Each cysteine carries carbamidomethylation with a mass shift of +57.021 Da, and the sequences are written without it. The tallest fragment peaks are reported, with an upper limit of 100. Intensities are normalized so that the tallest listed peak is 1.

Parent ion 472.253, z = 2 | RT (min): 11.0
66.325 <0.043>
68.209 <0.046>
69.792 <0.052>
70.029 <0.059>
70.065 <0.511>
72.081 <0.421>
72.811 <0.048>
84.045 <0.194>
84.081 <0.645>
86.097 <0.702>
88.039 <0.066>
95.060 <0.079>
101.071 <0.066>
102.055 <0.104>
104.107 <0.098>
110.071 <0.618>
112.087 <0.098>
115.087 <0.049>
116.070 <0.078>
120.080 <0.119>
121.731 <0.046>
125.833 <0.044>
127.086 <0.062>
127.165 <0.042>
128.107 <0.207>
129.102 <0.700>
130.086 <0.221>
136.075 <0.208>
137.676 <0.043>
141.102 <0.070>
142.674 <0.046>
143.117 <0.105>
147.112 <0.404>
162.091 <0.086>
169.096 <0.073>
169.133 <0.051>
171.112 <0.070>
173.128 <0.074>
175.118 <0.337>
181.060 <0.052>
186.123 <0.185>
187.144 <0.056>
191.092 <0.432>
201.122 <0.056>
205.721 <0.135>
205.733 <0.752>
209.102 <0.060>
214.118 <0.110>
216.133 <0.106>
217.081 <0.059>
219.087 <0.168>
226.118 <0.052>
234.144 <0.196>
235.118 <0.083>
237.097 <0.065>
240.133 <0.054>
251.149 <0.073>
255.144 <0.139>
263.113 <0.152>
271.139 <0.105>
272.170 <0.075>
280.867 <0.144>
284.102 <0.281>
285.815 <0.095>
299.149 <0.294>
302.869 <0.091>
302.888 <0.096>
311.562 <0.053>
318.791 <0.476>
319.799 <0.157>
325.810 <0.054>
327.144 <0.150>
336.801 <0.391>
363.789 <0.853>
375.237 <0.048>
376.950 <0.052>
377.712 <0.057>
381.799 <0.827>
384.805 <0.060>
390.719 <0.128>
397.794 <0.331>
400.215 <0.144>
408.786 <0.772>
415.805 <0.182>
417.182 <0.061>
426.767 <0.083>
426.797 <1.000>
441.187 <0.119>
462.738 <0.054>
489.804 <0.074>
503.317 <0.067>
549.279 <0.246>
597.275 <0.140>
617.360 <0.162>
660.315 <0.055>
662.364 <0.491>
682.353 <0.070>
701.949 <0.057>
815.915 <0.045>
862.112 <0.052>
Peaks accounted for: immonium V at 72.081, immonium K-NH3 at 84.081, immonium L/I at 86.097, immonium H at 110.071, y1-H2O at 129.102, y1-NH3 at 130.086, immonium Y at 136.075, y1 at 147.112, a1 at 162.091, y2-H2O at 216.133, y2 at 234.144, internal NVG at 271.139, a2 at 299.149, b2 at 327.144, y7(2+) at 377.712, b3 at 441.187, y5 at 503.317, b5 at 597.275, y6 at 617.360
ID: [Delta:H(2)C(2)]-YHNVGLSK
Conf.: 0.70
Other contenders: none in contention

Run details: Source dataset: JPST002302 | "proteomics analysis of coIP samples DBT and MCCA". The sample material stems from Mus musculus. Recorded for this sample: genotype: wild type; treatment: anti-MCCA antibody pull-down. Proteins were proteolysed with trypsin. These are HCD spectra acquired on Q Exactive.